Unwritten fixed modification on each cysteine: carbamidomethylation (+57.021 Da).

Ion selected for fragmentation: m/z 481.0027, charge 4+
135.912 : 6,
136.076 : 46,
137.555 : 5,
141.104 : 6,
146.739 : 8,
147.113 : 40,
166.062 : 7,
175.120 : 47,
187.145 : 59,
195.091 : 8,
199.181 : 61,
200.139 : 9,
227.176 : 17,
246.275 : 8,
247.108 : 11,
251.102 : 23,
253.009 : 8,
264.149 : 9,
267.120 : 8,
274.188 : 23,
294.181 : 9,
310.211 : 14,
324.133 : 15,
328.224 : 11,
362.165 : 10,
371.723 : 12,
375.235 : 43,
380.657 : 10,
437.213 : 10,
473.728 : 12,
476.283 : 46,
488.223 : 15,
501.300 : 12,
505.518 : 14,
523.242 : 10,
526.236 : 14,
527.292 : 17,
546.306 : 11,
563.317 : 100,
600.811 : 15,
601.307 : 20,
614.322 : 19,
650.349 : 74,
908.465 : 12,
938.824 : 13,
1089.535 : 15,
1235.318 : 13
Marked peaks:
- y1, 175.120
- a2, 199.181
- b2, 227.176
- y2, 274.188
- b3-H2O, 310.211
- HAD internal, 324.133
- b3, 328.224
- y3, 375.235
- LHAD internal, 437.213
- y4, 476.283
- y5, 563.317
- b11++, 600.811
- y6, 650.349
Assignment: ILTLHADHGQNASSTTVR (confidence 99%)
Modifications: none
Calculated monoisotopic mass: 1919.9813 Da
Error: +0.2 ppm
Explained intensity: 49%
Bonds covered: 9 of 17
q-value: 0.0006
Taxon: Helicobacter pylori
Order taken from the database: L4-N11

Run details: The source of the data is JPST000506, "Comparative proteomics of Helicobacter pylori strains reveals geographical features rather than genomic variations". Sample details: organism: Helicobacter pylori. Cleavage enzyme: trypsin.